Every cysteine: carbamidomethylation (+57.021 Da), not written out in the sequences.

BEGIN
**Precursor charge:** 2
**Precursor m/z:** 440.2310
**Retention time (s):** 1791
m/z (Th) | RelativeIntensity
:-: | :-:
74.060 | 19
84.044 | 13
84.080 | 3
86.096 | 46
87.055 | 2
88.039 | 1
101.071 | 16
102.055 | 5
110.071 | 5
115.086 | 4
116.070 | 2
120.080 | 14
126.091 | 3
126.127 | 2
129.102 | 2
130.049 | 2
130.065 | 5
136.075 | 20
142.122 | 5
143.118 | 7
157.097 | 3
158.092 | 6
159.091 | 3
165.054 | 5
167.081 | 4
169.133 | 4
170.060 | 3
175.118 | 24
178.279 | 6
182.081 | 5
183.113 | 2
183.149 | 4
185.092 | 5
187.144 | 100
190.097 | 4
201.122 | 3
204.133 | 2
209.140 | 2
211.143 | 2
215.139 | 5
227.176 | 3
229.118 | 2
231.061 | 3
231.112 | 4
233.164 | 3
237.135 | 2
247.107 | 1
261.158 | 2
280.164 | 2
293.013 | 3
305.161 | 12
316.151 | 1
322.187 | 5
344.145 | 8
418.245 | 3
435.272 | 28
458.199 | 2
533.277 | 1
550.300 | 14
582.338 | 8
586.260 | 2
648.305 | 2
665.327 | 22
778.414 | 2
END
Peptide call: TLDDLFR (0.99)
Mods: none; Monoisotopic mass: 878.4498 Da; Precursor error: -2.7 ppm; Explained intensity: 65%; Protein: Agrin (AGRN, O00468); Position in protein: 1172-1178; Protein's organism: Homo sapiens; Specificity: one end was not made by the enzyme
Ion assignments:
ion	m/z
a1	74.060
L/I immonium	86.096
D immonium	88.039
F immonium	120.080
y1-NH3	158.092
y1	175.118
a2	187.144
int. LD-CO	201.122
b2	215.139
int. LD	229.118
int. DD	231.061
int. LF-CO	233.164
int. LF	261.158
y2-NH3	305.161
y2	322.187
int. LDD	344.145
y3-NH3	418.245
y3	435.272
y4-NH3	533.277
y4	550.300
y5-NH3	648.305
y5	665.327
y6	778.414

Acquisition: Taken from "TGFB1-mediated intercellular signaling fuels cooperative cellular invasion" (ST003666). The biological source of the sample is Homo sapiens. Experimental condition: material: conditioned medium; strain: follower subpopulation. Proteolysis: trypsin. Instrument used: Thermo Orbitrap Fusion Lumos Tribrid. Fragmentation used: HCD.